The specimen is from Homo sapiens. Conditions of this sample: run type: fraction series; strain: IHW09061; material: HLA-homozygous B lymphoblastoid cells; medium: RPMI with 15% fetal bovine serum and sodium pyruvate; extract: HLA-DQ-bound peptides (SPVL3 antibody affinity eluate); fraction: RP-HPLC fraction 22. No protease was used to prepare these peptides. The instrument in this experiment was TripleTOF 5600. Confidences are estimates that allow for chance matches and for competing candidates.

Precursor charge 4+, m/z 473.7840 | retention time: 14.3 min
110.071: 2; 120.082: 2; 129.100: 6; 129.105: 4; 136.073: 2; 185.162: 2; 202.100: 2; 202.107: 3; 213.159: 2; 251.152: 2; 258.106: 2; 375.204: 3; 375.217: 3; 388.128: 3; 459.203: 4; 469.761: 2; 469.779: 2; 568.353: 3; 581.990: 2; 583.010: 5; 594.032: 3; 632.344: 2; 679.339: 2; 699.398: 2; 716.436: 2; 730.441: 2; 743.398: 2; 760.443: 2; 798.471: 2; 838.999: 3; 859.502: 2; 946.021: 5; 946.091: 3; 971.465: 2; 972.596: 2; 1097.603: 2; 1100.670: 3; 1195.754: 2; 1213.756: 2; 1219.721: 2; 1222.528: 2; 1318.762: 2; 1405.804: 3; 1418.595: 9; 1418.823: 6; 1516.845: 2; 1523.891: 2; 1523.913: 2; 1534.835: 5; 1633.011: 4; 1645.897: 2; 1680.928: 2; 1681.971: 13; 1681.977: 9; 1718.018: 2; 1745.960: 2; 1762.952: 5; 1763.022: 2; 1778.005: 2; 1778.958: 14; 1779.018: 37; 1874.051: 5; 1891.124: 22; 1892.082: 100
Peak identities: 375.204: y3 +PMK, 632.344: y5 +KE, 760.443: y6 +K, 859.502: y7 +V, 972.596: y8 +L, 1100.670: y9 +K, 1213.756: y10 +I, 1523.891: y12 +FY, 1681.971: y14 +SA, 1779.018: y15 +P, 679.339: b6, 1745.960: b15, 129.100: y1-18, 743.398: y6-17, 1195.754: y10-18, 1718.018: a15, 1892.082: parent, 120.082: immonium F, 136.073: immonium Y
Rank 1: LPSAFYIKLVKKEPMK, probability 99%
Modifications: none
Explained intensity: 53%
Bonds covered: 11 of 15
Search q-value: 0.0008